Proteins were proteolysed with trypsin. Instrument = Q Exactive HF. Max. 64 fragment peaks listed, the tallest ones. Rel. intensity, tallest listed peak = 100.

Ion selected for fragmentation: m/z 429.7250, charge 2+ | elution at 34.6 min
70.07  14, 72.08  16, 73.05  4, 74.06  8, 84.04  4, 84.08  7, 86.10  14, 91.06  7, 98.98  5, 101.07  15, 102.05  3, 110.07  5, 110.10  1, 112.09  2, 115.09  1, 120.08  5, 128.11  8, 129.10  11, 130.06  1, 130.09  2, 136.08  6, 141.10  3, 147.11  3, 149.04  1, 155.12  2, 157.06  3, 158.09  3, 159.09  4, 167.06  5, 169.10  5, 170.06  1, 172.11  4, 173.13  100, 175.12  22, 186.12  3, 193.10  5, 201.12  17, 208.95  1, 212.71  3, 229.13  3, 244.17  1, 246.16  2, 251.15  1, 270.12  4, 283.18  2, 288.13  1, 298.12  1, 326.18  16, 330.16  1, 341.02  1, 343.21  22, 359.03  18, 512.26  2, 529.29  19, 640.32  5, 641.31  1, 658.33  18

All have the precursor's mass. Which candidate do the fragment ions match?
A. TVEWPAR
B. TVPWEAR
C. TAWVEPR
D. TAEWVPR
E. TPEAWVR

Select A (TVEWPAR).

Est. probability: 90%
Annotated peaks:
immonium P: 70.07
immonium V: 72.08
a1: 74.06
immonium E-H2O: 84.04
immonium E: 102.05
immonium R-NH3: 112.09
internal PA-CO: 141.10
y1-NH3: 158.09
immonium W: 159.09
internal PA: 169.10
a2: 173.13
y1: 175.12
b2: 201.12
y2-NH3: 229.13
y2: 246.16
y3-NH3: 326.18
b3: 330.16
y3: 343.21
y4-NH3: 512.26
y4: 529.29
y5-H2O: 640.32
y5: 658.33